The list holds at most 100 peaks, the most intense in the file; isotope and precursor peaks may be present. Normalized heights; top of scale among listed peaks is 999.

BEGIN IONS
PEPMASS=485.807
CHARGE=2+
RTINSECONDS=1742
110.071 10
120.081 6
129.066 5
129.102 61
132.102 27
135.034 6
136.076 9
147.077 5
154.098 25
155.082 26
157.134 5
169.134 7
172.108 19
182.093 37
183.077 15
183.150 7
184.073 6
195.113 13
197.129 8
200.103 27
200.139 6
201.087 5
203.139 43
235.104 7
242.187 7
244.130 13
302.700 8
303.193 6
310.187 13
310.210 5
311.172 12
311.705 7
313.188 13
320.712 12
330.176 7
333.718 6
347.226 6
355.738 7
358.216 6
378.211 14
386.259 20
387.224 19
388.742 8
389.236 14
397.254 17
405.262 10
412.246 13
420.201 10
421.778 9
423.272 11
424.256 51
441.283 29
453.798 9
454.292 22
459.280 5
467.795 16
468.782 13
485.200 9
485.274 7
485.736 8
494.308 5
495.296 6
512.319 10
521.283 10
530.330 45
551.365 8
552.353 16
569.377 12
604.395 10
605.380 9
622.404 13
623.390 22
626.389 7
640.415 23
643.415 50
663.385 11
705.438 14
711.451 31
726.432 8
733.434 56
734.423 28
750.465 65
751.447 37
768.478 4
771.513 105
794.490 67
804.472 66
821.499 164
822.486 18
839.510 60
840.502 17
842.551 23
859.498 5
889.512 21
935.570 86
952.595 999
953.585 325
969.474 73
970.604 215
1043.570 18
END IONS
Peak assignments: 132.102 = y1, 172.108 = a2, 182.093 = b2-18, 183.077 = b2-17, 200.103 = b2, 203.139 = y2, 310.187 = b3-18, 311.172 = b3-17, 311.705 = b6-18^2, 313.188 = y3-18, 320.712 = b6^2, 386.259 = y7^2, 421.778 = y8^2, 423.272 = b4-18, 424.256 = b4-17, 441.283 = b4, 530.330 = y5, 551.365 = b5-18, 552.353 = b5-17, 569.377 = b5, 622.404 = b6-18, 623.390 = b6-17, 626.389 = y6-17, 640.415 = b6, 643.415 = y6, 750.465 = b7-18, 751.447 = b7-17, 768.478 = b7, 771.513 = y7, 821.499 = b8-18, 822.486 = b8-17, 839.510 = b8, 842.551 = y8, 970.604 = precursor
Sequences that fit:
  QAKLKAQAL	0.99
Modified residues: none; Calculated monoisotopic mass: 969.5971 Da; Cleavages seen: 8 of 8; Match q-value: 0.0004; Source protein: Major vault protein (MVP, Q14764); Measured neutral mass: 969.599 Da

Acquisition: Sample organism: Homo sapiens. The sample: material: primary tumor tissue (colon); clinical group: colorectal signet ring cell carcinoma; extract: HLA class I peptides (W6/32 immunoprecipitation). Protease digestion: not performed. The instrument in this experiment was Orbitrap Ascend.